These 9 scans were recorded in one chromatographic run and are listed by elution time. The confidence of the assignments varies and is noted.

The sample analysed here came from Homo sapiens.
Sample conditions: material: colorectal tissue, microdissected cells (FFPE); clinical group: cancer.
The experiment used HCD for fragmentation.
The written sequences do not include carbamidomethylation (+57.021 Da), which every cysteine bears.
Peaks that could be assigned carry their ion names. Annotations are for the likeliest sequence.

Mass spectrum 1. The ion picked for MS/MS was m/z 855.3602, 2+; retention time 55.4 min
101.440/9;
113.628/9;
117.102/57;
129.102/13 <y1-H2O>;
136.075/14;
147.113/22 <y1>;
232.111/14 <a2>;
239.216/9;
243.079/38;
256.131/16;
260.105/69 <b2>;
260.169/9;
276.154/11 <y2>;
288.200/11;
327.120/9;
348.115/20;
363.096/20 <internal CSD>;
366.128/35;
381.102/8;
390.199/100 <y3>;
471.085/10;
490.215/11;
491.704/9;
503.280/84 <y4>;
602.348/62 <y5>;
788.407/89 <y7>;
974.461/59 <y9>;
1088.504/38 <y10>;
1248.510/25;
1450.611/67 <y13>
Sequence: VCSDCNGEGEVINEK, probability 99%

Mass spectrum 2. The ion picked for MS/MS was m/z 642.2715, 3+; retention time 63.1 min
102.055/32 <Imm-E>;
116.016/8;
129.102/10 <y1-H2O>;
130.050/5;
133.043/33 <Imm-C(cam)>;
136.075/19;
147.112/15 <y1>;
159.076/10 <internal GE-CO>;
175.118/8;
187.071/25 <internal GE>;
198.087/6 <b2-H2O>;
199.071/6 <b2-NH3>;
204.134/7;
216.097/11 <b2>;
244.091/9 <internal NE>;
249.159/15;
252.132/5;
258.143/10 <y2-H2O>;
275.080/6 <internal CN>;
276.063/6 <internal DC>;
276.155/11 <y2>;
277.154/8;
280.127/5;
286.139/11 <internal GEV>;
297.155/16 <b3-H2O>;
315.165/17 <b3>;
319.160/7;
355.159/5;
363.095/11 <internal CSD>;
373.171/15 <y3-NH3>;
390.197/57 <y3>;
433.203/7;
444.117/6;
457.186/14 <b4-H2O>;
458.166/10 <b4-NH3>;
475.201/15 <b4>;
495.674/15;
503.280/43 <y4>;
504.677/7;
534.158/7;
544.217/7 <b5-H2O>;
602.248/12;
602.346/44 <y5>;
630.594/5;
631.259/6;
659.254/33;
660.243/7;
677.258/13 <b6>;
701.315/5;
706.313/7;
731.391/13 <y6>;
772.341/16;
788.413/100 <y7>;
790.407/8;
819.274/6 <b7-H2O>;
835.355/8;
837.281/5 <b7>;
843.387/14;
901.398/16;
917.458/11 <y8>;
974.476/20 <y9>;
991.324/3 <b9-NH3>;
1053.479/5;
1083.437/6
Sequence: QSVCSDCNGEGEVINEK, probability 99%

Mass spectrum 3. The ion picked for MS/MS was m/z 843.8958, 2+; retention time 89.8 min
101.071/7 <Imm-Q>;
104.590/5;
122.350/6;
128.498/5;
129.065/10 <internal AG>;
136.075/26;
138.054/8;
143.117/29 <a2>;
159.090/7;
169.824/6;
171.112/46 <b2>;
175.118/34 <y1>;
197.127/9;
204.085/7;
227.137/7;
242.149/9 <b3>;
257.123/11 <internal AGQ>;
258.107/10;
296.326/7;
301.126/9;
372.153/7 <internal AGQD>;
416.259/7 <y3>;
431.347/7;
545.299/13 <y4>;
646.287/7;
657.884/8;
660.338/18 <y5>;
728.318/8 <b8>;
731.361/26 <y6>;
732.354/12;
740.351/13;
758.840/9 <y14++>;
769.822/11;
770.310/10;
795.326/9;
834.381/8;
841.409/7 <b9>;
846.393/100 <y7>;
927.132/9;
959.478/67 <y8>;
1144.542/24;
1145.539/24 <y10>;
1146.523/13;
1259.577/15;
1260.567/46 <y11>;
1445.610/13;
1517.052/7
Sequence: AVAGQDGQ(deam)IDADELQR, probability 70% or AVAGQ(deam)DGQIDADELQR, probability 25%
The peaks do not settle the modification site.

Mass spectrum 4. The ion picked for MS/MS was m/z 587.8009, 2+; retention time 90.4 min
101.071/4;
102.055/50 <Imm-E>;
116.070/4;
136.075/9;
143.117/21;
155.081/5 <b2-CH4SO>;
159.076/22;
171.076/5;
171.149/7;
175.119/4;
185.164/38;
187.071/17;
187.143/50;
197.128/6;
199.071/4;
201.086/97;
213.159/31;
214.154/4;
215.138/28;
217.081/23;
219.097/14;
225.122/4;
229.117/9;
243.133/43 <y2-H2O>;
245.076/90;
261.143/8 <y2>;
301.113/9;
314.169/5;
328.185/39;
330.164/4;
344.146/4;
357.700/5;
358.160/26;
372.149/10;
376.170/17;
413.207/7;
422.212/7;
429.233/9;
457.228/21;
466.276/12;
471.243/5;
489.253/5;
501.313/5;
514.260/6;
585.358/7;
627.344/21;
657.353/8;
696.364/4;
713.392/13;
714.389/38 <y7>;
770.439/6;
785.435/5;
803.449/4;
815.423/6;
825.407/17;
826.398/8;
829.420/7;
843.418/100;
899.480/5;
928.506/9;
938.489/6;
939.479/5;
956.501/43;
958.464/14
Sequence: AM(ox)LESIGVPLE, probability 40% or something unlisted, probability 60%

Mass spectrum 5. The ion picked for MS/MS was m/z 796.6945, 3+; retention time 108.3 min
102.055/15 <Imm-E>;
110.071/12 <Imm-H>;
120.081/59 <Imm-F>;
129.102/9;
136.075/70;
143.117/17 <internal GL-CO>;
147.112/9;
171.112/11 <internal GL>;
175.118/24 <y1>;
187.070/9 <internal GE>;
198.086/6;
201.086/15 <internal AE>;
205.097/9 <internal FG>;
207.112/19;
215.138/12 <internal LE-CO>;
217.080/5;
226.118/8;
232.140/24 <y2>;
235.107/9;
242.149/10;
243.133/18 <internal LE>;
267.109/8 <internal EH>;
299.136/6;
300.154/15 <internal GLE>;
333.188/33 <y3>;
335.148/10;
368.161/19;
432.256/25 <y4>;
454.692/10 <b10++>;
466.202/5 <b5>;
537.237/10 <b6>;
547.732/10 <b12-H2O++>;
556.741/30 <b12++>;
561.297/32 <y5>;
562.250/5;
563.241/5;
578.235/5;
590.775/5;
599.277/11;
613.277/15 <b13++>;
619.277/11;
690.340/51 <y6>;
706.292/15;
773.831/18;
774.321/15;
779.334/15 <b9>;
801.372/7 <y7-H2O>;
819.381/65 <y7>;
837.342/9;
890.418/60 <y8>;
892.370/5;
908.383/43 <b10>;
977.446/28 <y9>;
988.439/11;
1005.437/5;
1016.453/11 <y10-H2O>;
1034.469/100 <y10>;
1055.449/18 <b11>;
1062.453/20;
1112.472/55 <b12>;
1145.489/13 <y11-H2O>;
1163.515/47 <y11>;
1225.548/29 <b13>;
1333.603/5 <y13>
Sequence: AAGEHAGGQEFGLEGSAEEEVTGR, probability 99%

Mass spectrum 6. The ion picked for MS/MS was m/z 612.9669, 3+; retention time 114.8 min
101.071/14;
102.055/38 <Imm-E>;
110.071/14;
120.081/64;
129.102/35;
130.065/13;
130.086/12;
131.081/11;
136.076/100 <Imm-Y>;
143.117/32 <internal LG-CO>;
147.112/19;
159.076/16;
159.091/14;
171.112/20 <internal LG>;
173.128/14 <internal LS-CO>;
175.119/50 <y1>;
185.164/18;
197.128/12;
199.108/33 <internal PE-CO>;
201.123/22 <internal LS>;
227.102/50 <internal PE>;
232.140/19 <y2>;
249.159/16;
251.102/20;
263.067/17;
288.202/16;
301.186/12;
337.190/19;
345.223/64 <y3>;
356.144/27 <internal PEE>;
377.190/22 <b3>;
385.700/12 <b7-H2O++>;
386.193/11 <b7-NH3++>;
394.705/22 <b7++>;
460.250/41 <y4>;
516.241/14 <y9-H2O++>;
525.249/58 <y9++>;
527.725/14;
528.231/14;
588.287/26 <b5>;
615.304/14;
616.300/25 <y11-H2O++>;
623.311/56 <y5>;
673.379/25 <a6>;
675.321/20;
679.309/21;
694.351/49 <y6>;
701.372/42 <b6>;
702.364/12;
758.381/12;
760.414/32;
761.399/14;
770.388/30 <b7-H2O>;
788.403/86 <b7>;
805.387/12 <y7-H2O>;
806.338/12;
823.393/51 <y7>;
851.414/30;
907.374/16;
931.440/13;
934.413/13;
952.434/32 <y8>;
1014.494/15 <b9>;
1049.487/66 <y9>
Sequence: GYRPNLSPEEAYDLGR, probability 99%

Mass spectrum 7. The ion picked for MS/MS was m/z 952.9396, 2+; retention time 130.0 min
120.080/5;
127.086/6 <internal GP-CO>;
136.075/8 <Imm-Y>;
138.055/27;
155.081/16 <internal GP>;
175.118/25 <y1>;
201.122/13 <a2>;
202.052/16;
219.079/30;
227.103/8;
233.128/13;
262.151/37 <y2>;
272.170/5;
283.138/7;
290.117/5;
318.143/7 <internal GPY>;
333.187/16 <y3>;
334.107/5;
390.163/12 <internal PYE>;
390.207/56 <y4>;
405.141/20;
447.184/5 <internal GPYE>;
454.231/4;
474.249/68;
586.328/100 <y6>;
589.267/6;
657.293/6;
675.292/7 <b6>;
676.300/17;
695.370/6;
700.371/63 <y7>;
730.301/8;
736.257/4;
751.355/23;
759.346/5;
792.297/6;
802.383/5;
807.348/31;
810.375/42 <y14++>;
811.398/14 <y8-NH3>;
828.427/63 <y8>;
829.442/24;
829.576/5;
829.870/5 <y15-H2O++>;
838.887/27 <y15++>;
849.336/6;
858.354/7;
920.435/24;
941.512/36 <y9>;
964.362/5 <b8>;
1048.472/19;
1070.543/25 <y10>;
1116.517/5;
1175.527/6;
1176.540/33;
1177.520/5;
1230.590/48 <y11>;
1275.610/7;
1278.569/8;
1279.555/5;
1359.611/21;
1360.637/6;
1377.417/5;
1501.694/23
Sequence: DIGPYECEIQNPVGASR, probability 99%

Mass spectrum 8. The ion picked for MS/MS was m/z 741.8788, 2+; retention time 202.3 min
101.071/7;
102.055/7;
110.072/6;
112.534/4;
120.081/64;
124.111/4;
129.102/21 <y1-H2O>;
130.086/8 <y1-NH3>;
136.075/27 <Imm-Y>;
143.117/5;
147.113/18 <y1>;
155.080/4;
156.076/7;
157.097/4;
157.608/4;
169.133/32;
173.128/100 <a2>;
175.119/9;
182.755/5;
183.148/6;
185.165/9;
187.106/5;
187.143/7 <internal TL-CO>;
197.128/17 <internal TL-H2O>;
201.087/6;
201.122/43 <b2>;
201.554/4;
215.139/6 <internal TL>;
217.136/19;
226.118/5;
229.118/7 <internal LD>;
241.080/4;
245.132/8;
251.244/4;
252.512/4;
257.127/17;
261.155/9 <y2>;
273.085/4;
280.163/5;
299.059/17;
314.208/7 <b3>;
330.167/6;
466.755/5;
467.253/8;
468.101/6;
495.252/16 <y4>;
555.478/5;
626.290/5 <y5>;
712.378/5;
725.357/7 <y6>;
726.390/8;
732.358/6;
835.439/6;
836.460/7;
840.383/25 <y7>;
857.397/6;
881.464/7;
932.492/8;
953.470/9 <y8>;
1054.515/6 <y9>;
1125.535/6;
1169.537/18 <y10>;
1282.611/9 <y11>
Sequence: SILDTLDVMAYNK, probability 99%

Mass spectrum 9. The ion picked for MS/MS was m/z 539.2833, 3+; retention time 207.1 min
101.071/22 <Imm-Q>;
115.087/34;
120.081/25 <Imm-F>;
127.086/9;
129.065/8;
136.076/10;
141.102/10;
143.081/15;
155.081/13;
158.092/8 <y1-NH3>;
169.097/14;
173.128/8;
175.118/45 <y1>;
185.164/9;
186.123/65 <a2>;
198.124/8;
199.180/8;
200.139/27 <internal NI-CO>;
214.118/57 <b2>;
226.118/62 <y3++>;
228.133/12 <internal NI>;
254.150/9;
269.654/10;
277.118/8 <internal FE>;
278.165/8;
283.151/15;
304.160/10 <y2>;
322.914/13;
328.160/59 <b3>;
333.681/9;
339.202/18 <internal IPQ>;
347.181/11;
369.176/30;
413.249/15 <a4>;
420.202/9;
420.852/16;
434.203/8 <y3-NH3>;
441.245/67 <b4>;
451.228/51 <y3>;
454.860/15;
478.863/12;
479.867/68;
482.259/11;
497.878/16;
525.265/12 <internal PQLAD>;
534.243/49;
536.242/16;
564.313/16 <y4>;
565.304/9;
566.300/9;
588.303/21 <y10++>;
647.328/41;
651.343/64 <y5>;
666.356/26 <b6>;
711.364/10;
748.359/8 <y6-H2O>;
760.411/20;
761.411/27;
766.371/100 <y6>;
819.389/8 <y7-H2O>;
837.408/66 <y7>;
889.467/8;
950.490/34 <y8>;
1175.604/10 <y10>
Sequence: NVNIPQLADSLFER, probability 99%